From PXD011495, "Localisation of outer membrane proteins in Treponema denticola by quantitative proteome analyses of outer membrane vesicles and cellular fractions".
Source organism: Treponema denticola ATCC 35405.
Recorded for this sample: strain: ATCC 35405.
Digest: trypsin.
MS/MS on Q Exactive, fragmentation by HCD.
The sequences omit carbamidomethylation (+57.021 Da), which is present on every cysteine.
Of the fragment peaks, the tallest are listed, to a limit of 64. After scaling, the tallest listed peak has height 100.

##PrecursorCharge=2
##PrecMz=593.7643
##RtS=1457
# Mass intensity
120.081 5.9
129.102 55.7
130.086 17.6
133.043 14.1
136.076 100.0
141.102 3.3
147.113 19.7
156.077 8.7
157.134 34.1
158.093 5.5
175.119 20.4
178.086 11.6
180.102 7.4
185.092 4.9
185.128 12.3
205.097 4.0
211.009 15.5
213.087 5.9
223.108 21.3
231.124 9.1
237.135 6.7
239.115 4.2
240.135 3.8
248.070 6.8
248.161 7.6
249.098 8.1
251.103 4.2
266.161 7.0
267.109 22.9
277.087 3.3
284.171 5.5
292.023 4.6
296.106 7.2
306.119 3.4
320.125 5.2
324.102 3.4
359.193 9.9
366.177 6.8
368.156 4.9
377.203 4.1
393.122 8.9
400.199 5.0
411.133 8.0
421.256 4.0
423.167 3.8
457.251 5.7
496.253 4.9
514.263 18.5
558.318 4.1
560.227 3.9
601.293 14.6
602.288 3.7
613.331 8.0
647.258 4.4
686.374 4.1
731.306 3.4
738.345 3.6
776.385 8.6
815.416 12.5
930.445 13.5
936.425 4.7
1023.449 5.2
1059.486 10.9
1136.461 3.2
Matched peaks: 147.113 [y_1 +K], 248.161 [y_2 +T], 377.203 [y_3 +E], 514.263 [y_4 +H], 613.331 [y_5 +V], 776.385 [y_6 +Y], 936.425 [y_7 +C], 1023.449 [y_8 +S], 251.103 [b_2 +YS], 411.133 [b_3 +C], 129.102 [y_1-H2O], 130.086 [y_1-NH3], 359.193 [y_3-H2O], 496.253 [y_4-H2O], 393.122 [b_3-H2O], 223.108 [a_2], 366.177 [internal VHE], 368.156 [internal HET], 400.199 [internal YVH], 423.167 [internal CYV], 560.227 [internal CYVH], 133.043 [immonium C(cam)], 136.076 [immonium Y]
What it could be:
1. YSCYVHETK (prob. 99%)
Modifications: only the fixed ones
Elemental formula: C52H75N13O17S
Mass error: +1.3 ppm
Matched intensity: 51%
Bond coverage: 8 of 8
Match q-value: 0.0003
Source protein: Protease II (ptrB, Q73KS7)
Position in protein: 224-232
Protein's organism: Treponema denticola
Neutral mass: 1185.514 Da
Order not shown by the fragments: none